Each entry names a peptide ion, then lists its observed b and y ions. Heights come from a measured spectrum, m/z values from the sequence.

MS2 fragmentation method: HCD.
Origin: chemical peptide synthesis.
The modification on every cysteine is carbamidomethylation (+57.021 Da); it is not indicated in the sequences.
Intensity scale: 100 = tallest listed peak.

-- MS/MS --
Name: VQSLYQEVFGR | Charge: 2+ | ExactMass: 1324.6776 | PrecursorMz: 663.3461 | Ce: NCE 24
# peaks
175.119 2 = y1
228.134 66 = b2
232.140 12 = y2
315.166 17 = b3
368.193 1 = y6^2
379.209 16 = y3
428.250 5 = b4
449.725 2 = y7^2
478.277 9 = y4
506.267 1 = y8^2
549.783 2 = y9^2
591.314 3 = b5
607.320 13 = y5
613.812 10 = y10^2
719.372 2 = b6
735.378 23 = y6
848.415 2 = b7
898.442 41 = y7
947.483 2 = b8
1011.526 15 = y8
1094.552 1 = b9
1098.558 100 = y9
1151.573 1 = b10
1226.616 1 = y10

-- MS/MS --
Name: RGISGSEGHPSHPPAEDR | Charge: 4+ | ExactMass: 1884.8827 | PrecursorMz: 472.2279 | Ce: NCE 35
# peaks
175.119 42 = y1
294.143 33 = y5^2
342.669 100 = y6^2
441.215 32 = b9^2
490.226 23 = y4
503.241 54 = y9^2
533.257 17 = b11^2
558.299 17 = b6
571.264 11 = b17^3
587.278 86 = y5
601.787 24 = b12^2
684.331 54 = y6
687.342 12 = b7
744.363 40 = b8
881.422 22 = b9

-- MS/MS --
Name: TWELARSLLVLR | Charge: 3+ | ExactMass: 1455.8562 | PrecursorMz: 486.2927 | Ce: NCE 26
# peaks
175.119 1 = y1
250.681 1 = y4^2
288.134 13 = b2
288.203 1 = y2
379.203 1 = b6^2
387.271 2 = y3
417.177 2 = b3
422.719 1 = b7^2
428.790 1 = y7^2
464.309 5 = y8^2
479.261 1 = b8^2
500.355 4 = y4
520.851 17 = y9^2
530.261 1 = b4
535.803 1 = b9^2
585.372 100 = y10^2
613.440 1 = y5
678.411 12 = y11^2
700.472 2 = y6
844.431 1 = b7
957.515 1 = b8
1070.599 1 = b9

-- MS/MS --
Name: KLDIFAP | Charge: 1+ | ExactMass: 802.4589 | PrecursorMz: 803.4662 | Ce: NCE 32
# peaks
116.071 22 = y1
187.108 10 = y2
242.186 15 = b2
357.213 56 = b3
470.297 44 = b4
617.366 39 = b5
688.403 100 = b6

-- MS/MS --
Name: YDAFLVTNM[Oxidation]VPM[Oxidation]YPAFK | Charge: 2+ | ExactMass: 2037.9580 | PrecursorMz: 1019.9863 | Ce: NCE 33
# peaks
147.113 8 = y1
279.098 32 = b2
294.181 15 = y2
350.135 67 = b3
365.218 5 = y3
462.271 78 = y4
497.203 21 = b4
610.287 13 = b5
625.334 21 = y5
709.356 6 = b6
869.423 100 = y7
968.491 17 = y8
1071.482 7 = b9
1115.526 6 = y9
1229.569 10 = y10
1330.617 29 = y11
1429.685 15 = y12
1542.770 3 = y13

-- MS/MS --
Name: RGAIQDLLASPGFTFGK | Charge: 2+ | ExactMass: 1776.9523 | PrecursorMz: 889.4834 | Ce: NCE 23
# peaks
204.134 28 = y2
351.203 32 = y3
452.250 31 = y4
641.337 75 = b6
753.393 72 = y7
754.421 39 = b7
840.425 69 = y8
911.462 10 = y9
938.542 73 = b9
1025.574 100 = b10
1137.630 49 = y11
1326.716 34 = b13
1427.764 28 = b14
1574.833 9 = b15